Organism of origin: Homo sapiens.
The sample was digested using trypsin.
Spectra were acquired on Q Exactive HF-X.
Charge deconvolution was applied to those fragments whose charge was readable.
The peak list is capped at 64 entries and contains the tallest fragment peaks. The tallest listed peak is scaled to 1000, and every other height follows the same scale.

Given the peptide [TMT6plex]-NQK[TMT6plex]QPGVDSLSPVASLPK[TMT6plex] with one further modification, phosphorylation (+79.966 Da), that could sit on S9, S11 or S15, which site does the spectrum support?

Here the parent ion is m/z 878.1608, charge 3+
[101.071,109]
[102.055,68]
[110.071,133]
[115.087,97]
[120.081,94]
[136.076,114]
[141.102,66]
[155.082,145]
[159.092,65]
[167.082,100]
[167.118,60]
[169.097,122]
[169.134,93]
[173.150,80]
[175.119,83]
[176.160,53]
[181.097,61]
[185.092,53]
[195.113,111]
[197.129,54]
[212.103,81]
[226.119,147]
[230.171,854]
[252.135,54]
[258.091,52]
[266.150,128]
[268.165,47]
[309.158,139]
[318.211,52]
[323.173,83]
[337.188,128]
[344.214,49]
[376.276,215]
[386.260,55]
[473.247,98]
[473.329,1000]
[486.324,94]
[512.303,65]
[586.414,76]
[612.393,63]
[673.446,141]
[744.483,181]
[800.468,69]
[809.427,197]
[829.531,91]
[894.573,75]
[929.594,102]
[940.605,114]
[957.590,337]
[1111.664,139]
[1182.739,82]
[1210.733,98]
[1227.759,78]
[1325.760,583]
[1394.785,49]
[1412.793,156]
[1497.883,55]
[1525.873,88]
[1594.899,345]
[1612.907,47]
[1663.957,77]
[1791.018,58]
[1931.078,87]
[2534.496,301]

The modified site is S11, giving [TMT6plex]-NQK[TMT6plex]QPGVDSLS[Phospho]PVASLPK[TMT6plex]. What is seen for b9 at 1412.793 and b10 at 1525.873 fits S11 and does not fit S9. S11 accounts for y4 at 673.446, y5 at 744.483 and y7 at 940.605, which S15 cannot do.

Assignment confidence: very high
Interpreted peaks: 101.071 = imm(Q) | 155.082 = internal PG | 169.134 = internal PV-CO | 197.129 = internal PV | 226.119 = internal QP | 230.171 = cleaved tag | 268.165 = internal PVA | 344.214 = b1 | 376.276 = y1 | 473.329 = y2 | 486.324 = internal QK[TMT6plex] | 586.414 = y3 | 673.446 = y4 | 744.483 = y5 | 829.531 = b3 | 929.594 = a4 | 940.605 = y7 | 957.590 = b4 | 1111.664 = b6 | 1182.739 = a7 | 1210.733 = b7 | 1325.760 = b8 | 1394.785 = b9-H2O | 1412.793 = b9 | 1497.883 = a10 | 1525.873 = b10 | 1594.899 = b11-H3PO4 | 1791.018 = b13-H3PO4